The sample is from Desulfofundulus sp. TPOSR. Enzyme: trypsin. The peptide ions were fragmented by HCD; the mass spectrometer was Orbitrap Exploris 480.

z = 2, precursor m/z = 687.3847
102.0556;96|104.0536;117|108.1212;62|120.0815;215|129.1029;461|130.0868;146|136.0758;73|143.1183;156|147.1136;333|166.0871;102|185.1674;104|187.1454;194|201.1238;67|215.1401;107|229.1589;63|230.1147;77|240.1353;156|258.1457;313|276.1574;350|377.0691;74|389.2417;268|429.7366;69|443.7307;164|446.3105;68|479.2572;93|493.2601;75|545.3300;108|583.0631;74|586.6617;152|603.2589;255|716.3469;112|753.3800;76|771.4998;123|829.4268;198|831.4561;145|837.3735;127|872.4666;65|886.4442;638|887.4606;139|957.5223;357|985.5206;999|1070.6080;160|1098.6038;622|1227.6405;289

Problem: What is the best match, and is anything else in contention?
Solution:
1) MREADILGVIEK: very likely, 90%

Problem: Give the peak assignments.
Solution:
- y1, 147.1136
- y2, 276.1574
- y3, 389.2417
- y5, 545.3300
- y7, 771.4998
- b5, 603.2589
- b6, 716.3469
- b7, 829.4268
- b8, 886.4442
- b8++, 443.7307
- b9, 985.5206
- b9++, 493.2601
- b10, 1098.6038
- b11, 1227.6405
- y1-H2O, 129.1029
- y1-NH3, 130.0868
- y2-H2O, 258.1457
- a9, 957.5223
- a10, 1070.6080
- imm E, 102.0556
- imm M, 104.0536